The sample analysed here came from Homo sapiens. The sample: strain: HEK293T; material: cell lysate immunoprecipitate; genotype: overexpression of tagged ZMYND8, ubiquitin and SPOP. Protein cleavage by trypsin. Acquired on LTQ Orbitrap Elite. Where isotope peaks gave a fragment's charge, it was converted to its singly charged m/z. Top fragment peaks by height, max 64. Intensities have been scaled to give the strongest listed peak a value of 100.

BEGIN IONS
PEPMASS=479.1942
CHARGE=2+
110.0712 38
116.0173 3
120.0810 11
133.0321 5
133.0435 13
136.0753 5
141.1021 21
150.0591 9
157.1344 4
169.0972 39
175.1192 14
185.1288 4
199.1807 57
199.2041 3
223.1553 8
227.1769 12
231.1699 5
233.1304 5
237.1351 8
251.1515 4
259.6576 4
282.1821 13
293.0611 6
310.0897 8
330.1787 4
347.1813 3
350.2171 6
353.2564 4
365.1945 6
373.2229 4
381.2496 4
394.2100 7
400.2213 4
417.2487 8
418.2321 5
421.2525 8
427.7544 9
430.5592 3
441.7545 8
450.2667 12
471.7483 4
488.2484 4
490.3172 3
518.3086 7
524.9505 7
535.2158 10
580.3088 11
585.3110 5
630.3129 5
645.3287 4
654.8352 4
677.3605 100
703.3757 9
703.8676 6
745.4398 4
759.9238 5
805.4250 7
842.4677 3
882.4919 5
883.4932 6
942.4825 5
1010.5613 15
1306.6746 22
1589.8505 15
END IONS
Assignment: FDTGNLC[Carbamidomethyl]M
Conf.: 60%
Alternatives: none in contention
Precursor neutral mass: 956.374 Da
Matched peaks: 133.0435 (imm C(cam)); 120.0810 (imm F); 535.2158 (b5); 150.0591 (y1); 310.0897 (y2)